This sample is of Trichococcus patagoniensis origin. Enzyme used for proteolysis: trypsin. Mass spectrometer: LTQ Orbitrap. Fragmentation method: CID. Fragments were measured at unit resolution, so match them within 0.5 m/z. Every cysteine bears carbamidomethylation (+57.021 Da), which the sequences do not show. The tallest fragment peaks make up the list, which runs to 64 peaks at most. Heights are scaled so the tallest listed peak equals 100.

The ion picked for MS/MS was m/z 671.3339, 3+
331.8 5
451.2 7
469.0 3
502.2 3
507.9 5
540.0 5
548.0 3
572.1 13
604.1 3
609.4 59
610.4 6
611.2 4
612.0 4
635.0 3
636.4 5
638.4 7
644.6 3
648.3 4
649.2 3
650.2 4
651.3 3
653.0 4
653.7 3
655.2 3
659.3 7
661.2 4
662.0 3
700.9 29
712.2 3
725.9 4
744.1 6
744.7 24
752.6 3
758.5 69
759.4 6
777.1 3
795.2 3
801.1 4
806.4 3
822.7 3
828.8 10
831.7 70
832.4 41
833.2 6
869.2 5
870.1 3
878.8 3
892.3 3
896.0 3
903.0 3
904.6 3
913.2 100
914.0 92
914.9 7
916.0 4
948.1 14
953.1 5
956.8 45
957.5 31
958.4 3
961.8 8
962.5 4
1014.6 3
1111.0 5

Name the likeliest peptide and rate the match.
  VSYFDEEQIRQDVANAK (confidence 0.99)

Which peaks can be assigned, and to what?
y15++ 913.2 | y14++ 831.7 | y13++ 758.5 | y15+++ 609.4 | y16++ 956.8 | y12++ 700.9 | y16-H2O++ 948.1 | y10++ 572.1 | y9++ 507.9 | y11++ 636.4 | y9 1014.6 | y5 502.2

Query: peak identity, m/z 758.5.
m/z 758.5, ion y13++, the last 13 residues (DEEQIRQDVANAK), charge 2+.

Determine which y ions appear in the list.
y5, y9, y10, y11, y12, y13, y14, y15 and y16.